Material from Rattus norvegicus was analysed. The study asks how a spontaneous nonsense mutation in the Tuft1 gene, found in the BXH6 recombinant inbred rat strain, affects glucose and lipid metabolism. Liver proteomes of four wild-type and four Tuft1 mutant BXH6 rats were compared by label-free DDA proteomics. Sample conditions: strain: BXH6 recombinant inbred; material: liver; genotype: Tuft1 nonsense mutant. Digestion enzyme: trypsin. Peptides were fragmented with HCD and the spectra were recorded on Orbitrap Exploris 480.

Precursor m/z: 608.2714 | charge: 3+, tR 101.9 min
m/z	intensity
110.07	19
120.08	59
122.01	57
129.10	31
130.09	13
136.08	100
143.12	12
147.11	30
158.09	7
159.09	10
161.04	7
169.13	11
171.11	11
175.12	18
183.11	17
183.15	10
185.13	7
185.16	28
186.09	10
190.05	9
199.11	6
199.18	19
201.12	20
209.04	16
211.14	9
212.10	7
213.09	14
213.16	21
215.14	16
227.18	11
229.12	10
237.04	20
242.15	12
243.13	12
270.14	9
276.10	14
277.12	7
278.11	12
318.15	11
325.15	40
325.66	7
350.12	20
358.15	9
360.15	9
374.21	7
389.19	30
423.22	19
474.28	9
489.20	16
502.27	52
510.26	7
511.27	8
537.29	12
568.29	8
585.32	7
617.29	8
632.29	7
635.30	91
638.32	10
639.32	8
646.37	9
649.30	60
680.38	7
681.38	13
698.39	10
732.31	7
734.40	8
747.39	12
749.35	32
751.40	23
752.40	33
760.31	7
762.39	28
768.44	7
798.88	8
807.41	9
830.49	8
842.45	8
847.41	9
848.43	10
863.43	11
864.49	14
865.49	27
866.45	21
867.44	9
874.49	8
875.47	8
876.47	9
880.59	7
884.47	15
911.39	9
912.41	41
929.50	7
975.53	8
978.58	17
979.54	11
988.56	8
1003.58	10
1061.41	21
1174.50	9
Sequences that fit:
1. M[+15.9949]QLIM[+15.9949]LC[+45.9877]YNPDFEK (very strong, 99%)
Calculated monoisotopic mass: 1821.7810 Da; Precursor mass error: +6.2 ppm; Bonds covered: 10 of 13; Observed mass: 1821.792 Da
Explained peaks: imm F 120.08, y1-H2O 129.10, y1-NH3 130.09, imm Y 136.08, y1 147.11, b2-CH4SO 212.10, b2 276.10, y5²⁺ 318.15, internal PDF 360.15, internal LIM[+15.9949] 374.21, b3 389.19, y3 423.22, a4 474.28, internal PDFE 489.20, b4 502.27, y5-H2O 617.29, y5 635.30, b5 649.30, b6-CH4SO 698.39, y6-NH3 732.31, y6 749.35, b6 762.39, b7 911.39, y7 912.41, y8 1061.41, y9 1174.50